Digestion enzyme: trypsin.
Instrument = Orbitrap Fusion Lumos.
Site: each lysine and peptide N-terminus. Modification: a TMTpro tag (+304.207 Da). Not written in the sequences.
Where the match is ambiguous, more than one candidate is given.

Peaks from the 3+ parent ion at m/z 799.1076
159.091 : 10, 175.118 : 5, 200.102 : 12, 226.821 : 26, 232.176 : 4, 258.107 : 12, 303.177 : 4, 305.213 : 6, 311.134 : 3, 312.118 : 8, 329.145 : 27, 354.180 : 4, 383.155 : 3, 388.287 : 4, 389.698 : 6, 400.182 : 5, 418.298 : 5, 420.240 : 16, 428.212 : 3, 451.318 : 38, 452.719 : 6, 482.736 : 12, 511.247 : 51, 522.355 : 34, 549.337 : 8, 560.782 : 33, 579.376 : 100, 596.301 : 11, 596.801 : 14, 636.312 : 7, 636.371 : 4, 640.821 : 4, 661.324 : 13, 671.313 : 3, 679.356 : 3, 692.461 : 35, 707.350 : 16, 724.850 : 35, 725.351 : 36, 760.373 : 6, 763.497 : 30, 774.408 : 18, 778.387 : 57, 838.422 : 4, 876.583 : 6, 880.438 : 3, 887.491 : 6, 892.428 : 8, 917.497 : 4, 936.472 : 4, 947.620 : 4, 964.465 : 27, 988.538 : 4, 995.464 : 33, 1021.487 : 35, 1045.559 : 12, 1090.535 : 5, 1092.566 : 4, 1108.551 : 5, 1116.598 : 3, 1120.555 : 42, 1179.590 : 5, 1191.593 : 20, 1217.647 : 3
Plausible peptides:
- N[Deamidated]SEAAWGVAQEAIAIGAK	99%
Mods: deamidation on N1 | Matched intensity: 58% | Bonds covered: 15 of 17 | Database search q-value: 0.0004 | Order taken from the database: S2-E3, Q10-E11
Fragment annotation:
y3: 579.376
b5: 778.387
b8: 1120.555
y1: 451.318
b7: 1021.487
y4: 692.461
y2: 522.355
y5: 763.497
b6: 964.465
internal AQE: 329.145
b9: 1191.593
b1: 420.240
b4: 707.350
internal AQ: 200.102
internal QE: 258.107
W immonium: 159.091
b3: 636.312
y6: 876.583
cleaved tag: 305.213
b5-H2O: 760.373
internal AQEA: 400.182
y7: 947.620
a6: 936.472
y17^2: 988.538
a8: 1092.566
a4: 679.356
internal VAQE: 428.212
internal AQE-H2O: 311.134